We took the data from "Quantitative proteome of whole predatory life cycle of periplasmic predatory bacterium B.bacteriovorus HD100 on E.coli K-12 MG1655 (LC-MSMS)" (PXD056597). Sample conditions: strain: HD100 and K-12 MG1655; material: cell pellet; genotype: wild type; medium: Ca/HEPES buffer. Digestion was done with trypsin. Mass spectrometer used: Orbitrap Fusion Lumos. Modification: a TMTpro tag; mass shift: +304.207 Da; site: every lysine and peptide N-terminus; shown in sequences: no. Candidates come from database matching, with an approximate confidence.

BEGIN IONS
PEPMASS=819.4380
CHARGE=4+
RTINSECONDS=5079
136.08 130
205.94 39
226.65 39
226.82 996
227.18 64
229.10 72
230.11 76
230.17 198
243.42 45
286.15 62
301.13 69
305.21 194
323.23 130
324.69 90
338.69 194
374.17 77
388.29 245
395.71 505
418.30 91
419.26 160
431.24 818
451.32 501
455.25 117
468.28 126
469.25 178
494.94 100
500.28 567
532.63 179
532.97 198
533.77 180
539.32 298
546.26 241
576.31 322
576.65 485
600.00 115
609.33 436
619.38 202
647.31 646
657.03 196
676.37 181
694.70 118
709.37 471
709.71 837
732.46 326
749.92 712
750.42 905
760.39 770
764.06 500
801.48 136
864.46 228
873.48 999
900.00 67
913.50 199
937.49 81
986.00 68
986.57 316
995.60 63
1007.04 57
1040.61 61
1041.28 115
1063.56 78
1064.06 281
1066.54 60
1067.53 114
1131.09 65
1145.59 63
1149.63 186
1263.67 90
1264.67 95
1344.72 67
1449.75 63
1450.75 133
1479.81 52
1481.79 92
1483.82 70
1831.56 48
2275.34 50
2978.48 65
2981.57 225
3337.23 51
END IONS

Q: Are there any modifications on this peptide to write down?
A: No reportable modification.

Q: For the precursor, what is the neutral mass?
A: 3273.723 Da; that is (m/z − 1.00728) times 4.

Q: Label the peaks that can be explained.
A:
ion	m/z
y8	873.48
b7++ iso1	750.42
b12+++ iso1	709.71
y4	431.24
y7	760.39
b7++	749.92
y6	647.31
b7+++	500.28
b4++	395.71
b9+++ iso1	576.65
b12+++	709.37
b10+++	609.33
b9+++	576.31
b2	539.32
y5	546.26
b10++	913.50
b8+++ iso1	532.97
b3++	338.69
intact tag	305.21
y10	1149.63
b3	676.37
b6++	533.77
b8+++	532.63
b5++	469.25
imm. Y	136.08
b1	468.28
y11 iso1	1264.67
y11	1263.67
b12++	1063.56
PM internal	229.10
WN internal	301.13
IL internal	227.18
y12	1449.75
y2-NH3	286.15

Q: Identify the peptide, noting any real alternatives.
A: YAHNFEKPMVWNYILLTDGAQR
Estimated probability: 99%

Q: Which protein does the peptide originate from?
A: YkuD domain-containing protein (Bd1176, Q6MNR2), residues 358 to 379.

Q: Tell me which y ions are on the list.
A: y4, y5, y6, y7, y8, y10, y11 and y12.